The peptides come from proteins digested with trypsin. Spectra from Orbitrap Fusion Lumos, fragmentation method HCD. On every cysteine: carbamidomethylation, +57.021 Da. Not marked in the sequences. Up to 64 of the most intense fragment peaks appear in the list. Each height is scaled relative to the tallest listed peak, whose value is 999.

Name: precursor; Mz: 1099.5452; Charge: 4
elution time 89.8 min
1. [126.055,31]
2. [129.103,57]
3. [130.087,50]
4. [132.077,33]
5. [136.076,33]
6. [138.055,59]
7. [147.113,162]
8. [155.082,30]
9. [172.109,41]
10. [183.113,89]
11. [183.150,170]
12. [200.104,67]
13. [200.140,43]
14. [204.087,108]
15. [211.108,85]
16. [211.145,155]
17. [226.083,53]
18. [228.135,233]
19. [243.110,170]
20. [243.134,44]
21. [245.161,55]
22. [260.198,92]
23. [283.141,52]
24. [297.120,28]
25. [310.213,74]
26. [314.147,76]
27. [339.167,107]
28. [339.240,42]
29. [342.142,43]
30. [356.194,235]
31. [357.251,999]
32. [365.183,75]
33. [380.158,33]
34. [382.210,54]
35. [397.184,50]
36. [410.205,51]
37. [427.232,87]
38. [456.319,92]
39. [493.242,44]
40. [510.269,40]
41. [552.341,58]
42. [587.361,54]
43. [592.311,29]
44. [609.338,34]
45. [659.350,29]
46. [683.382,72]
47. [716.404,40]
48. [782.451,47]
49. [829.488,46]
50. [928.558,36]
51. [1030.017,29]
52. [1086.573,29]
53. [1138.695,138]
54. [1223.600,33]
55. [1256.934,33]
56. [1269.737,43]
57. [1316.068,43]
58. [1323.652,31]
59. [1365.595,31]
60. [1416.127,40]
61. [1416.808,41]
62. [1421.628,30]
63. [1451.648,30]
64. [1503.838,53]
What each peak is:
- y1, 147.113
- y2, 260.198
- y3, 357.251
- y4, 456.319
- y5, 587.361
- y6, 716.404
- y7, 829.488
- y8, 928.558
- y10, 1138.695
- y11, 1269.737
- y12, 1416.808
- y13, 1503.838
- y18++, 1030.017
- y33+++, 1256.934
- y35+++, 1323.652
- b2, 228.135
- b3, 356.194
- b4, 427.232
- y1-H2O, 129.103
- y1-NH3, 130.087
- y3-H2O, 339.240
- b2-NH3, 211.108
- b3-NH3, 339.167
- b4-NH3, 410.205
- b5-H2O, 510.269
- b6-H2O, 609.338
- a2, 200.140
- int(PG), 155.082
- int(QA-CO), 172.109
- int(PI-CO), 183.150
- int(QA), 200.104
- int(PI), 211.145
- int(NQ), 243.110
- int(EI), 243.134
- int(PIV), 310.213
- int(NQA), 314.147
- int(PIVLE), 552.341
- int(PIVLEM), 683.382
- immonium Y, 136.076
Best match: LNQATVTSNRPGLFYGQCSEICGSNHSFMPIVLEMVPLK
Assignment confidence: 90%
Next best: -
Modifications: only the fixed ones